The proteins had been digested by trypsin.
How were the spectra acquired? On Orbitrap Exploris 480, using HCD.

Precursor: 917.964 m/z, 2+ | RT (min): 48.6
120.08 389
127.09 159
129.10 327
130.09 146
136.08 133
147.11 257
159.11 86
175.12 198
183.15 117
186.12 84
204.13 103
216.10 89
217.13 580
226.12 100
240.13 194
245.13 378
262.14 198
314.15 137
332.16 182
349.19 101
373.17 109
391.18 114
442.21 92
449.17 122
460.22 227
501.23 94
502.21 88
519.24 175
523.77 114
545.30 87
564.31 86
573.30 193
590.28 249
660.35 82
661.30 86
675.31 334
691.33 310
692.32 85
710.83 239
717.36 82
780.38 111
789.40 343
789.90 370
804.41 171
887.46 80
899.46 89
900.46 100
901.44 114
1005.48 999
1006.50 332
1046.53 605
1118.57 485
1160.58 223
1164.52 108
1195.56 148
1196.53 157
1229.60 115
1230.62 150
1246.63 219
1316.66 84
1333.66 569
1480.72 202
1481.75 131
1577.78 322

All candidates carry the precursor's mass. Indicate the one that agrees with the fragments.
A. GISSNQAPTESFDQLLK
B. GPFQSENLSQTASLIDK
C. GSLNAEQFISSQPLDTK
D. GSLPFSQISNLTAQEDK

D
Matched b and y ions stand at 3 for A, 2 for B, 3 for C and 15 for D.

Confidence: firm
Peak labels: 147.11 y1, 262.14 y2, 391.18 y3, 519.24 y4, 590.28 y5, 691.33 y6, 804.41 y7, 1005.48 y9, 1118.57 y10, 1246.63 y11, 1333.66 y12, 1480.72 y13, 1577.78 y14, 789.40 y14++, 717.36 b7, 129.10 y1-H2O, 130.09 y1-NH3, 373.17 y3-H2O, 501.23 y4-H2O, 502.21 y4-NH3, 901.44 y8-NH3, 1229.60 y11-NH3, 780.38 y14-H2O++, 240.13 b3-H2O, 899.46 b9-H2O, 900.46 b9-NH3, 216.10 SQ internal, 217.13 PF-CO internal, 245.13 PF internal, 314.15 PFS-H2O internal, 332.16 PFS internal, 460.22 PFSQ internal, 573.30 PFSQI internal, 120.08 imm F, 789.90 y14++ isotope